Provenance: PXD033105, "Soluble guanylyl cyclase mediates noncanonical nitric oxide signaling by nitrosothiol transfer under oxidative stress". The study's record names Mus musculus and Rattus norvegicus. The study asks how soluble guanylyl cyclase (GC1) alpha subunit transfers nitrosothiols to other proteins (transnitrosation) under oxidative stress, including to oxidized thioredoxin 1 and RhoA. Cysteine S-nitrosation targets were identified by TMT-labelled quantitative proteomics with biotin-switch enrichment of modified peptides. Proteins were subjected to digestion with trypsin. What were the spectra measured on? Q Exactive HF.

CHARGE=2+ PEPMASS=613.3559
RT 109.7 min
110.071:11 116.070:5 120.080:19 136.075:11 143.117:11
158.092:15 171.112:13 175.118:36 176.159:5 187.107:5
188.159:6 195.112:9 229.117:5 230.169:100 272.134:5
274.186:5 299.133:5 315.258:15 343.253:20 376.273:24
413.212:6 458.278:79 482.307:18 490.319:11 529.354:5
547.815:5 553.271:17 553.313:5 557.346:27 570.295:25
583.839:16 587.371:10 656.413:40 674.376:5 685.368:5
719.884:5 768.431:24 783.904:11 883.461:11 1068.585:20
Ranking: {"(tmt)-LDVVPPSNR": 0.99}
Modified residues: a TMT 6/10/11-plex tag on the N-terminus
Formula: C51[13C]4H93N14[15N]O16
Theoretical neutral mass: 1224.7029 Da
Backbone bonds with an ion: 5 of 8
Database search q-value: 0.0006
Observed mass: 1224.697 Da
Fragment ions: y(1)-NH3 (158.092) | y(1) (175.118) | int. PP (195.112) | intact tag (230.169) | y(2)-NH3 (272.134) | int. PSN (299.133) | a(1) (315.258) | b(1) (343.253) | b(2) (458.278) | a(3) (529.354) | y(5)-NH3 (553.271) | b(3) (557.346) | y(5) (570.295) | b(4) (656.413) | y(7) (768.431) | y(8) (883.461)